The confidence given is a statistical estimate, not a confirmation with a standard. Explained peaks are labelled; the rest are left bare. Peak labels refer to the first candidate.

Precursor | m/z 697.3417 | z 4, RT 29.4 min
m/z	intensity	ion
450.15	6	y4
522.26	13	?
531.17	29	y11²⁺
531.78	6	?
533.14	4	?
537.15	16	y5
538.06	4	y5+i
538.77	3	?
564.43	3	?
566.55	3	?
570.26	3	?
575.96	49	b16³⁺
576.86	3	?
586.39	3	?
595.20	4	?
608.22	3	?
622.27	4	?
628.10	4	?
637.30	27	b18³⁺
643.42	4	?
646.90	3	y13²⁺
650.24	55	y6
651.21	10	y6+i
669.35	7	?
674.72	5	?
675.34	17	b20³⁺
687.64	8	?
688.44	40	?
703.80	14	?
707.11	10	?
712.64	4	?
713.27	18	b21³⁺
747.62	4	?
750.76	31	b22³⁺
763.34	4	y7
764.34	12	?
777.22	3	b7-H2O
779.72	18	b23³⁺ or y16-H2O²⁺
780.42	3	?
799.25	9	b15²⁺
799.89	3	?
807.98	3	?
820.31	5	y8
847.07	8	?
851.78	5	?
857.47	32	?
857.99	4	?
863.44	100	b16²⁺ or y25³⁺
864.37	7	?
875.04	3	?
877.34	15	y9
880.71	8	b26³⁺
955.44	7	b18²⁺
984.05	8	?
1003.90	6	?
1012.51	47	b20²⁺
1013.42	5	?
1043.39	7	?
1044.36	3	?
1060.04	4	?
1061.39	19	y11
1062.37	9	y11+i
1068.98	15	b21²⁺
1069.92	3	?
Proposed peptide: VVVCQEHSCKPGQVCQPSGGILSCVTK 0.90
PTMs: none | Formula: C116H196N34O37S4 | Calculated mass: 2785.3383 Da | Mass error: -0.2 ppm | Cleavages seen: 10 of 26 | Organism: Homo sapiens | Observed mass: 2785.338 Da | Residues whose order the peaks leave open: V1-V14, P17-S18, C24-T26

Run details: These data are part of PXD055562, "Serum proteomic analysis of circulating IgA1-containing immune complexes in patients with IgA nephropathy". The origin of the sample is Homo sapiens. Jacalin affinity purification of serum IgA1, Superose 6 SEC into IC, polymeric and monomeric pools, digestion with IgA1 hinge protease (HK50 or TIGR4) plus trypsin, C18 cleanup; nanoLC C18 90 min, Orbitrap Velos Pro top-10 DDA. The digesting enzyme was trypsin. Data acquired on LTQ Orbitrap Velos. MS2 resolution: low (0.5 m/z tolerance).